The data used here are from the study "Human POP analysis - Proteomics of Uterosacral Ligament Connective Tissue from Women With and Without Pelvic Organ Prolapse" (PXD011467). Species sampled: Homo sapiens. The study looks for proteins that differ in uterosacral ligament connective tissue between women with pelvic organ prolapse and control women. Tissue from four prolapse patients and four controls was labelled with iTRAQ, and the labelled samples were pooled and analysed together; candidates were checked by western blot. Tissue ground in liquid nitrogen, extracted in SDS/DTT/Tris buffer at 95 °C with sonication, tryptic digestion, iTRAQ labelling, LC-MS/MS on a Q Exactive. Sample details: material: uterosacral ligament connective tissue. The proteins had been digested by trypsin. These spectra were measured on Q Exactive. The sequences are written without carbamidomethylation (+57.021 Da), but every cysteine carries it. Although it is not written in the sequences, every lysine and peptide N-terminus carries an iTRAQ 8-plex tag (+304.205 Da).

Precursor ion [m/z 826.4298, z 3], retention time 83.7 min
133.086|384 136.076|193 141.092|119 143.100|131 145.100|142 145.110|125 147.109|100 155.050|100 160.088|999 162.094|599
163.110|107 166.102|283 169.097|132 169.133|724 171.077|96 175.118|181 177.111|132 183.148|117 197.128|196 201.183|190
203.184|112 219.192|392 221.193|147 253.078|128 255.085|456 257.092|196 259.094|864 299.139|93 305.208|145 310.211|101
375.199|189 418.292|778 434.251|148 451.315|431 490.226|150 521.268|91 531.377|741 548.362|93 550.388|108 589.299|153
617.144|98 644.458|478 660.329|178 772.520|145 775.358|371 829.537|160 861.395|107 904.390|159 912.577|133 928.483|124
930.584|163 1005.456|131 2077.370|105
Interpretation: ILLQGTPVAQM[Oxidation]TEDAVDAER, fair; else ILLQGTP[Oxidation]VAQMTEDAVDAER, speculative
Organism: Homo sapiens
Precursor neutral mass: 2476.268 Da
What each peak is under the best match: y1 175.118, cleaved tag 305.208, y3 375.199, b1 418.292, y4 490.226, b2 531.377, y5 589.299, b3 644.458, y6 660.329, b4 772.520, y7 775.358, b5 829.537, y8 904.390, b6-H2O 912.577, b6 930.584, y9 1005.456